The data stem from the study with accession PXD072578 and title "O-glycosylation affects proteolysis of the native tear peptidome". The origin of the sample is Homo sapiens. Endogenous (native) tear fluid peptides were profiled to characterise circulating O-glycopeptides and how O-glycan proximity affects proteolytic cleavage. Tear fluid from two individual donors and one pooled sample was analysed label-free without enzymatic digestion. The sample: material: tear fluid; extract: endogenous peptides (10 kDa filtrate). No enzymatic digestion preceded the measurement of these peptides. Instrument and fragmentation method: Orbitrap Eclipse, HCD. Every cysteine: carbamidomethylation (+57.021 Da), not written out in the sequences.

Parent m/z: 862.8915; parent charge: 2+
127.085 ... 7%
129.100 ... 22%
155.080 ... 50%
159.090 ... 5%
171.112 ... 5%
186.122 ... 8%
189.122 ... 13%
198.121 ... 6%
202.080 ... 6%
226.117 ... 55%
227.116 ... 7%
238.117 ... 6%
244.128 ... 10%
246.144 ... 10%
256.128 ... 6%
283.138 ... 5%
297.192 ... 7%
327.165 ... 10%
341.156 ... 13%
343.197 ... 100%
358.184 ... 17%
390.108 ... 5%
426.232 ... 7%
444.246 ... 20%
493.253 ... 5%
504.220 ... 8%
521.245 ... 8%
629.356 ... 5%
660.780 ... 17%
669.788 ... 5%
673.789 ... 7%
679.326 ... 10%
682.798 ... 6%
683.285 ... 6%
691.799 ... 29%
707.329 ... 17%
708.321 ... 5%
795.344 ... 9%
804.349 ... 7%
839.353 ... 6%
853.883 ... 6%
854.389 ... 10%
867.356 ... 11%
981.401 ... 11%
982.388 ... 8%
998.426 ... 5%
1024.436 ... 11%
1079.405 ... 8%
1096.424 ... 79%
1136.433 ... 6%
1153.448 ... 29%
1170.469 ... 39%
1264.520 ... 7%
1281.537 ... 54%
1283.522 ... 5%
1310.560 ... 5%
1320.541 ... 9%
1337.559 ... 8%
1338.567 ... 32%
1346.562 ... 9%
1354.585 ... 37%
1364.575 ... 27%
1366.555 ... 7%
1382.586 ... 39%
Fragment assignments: y2 +AV 189.122, y3 +G 246.144, y4 +P 343.197, y5 +T 444.246, y7 +GK 629.356, b2 +NS 202.080, b3 +R 358.184, b4 +Y 521.245, b5 +W 707.329, b6 +C 867.356, b7 +N 981.401, b8 +D 1096.424, b9 +G 1153.448, b10 +K 1281.537, b11 +T 1382.586, b11++ 691.799, b14++ +PGA 804.349, y2-H2O 171.112, y5-H2O 426.232, b3-NH3 341.156, b4-NH3 504.220, b8-NH3 1079.405, b9-NH3 1136.433, b10-NH3 1264.520, b11-H2O 1364.575, b11-H2O++ 682.798, b11-NH3++ 683.285, b14-H2O++ 795.344, a4 493.253, a5 679.326, a6 839.353, a11 1354.585, prec-H2O++ 853.883, prec-NH3++ 854.389, internal PG-CO 127.085, internal PG 155.080, internal GK 186.122, internal PGA 226.117, internal TPG-H2O 238.117, internal TPG 256.128, internal TPGA 327.165, internal CND 390.108, immonium W 159.090
Call: NSRYWCNDGKTPGAV
Probability: 99%
Modified residues: only the fixed ones | Elemental formula: C73H109N23O24S | Error: -3.0 ppm | Matched intensity: 77% | Bond coverage: 13 of 14 | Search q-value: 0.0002 | Neutral mass: 1723.768 Da | Residues the ladder does not order: N1-S2